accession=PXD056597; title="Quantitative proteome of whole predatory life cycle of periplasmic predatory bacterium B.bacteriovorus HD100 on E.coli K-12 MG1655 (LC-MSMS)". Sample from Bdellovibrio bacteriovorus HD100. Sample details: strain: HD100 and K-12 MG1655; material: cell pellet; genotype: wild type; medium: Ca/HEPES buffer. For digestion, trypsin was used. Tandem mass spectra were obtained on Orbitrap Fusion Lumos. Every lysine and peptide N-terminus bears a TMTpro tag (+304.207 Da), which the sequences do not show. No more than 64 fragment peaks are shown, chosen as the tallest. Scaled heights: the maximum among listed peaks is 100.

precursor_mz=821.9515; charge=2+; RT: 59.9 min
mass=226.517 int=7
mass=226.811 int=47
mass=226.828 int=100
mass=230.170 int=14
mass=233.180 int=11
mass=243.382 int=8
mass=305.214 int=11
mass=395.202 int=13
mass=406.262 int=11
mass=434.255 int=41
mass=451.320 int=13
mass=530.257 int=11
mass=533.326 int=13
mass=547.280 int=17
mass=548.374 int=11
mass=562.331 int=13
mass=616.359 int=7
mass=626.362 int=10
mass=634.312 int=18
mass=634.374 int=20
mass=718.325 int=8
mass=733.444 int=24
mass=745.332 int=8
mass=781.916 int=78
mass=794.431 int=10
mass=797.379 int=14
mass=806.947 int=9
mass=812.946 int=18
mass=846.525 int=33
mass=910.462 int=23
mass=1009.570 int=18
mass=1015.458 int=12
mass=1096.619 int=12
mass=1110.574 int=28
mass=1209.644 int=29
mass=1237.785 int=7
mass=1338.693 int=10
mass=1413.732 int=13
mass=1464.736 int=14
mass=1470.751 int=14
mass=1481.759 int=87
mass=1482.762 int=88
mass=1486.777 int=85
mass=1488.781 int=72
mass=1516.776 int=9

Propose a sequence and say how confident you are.
EVTVLYSPSSTR
Probability correct: 99%

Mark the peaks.
y5 547.280, y6 634.312, y7 797.379, y8 910.462, y10 1110.574, y11 1209.644, b1 434.255, b2 533.326, b3 634.374, b4 733.444, b5 846.525, b7 1096.619, y5-NH3 530.257, b3-H2O 616.359, a1 406.262, parent-H2O^2+ 812.946, cleaved tag 305.214

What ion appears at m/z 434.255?
m/z 434.255 corresponds to b1, i.e. the first residue (E), charge 1+.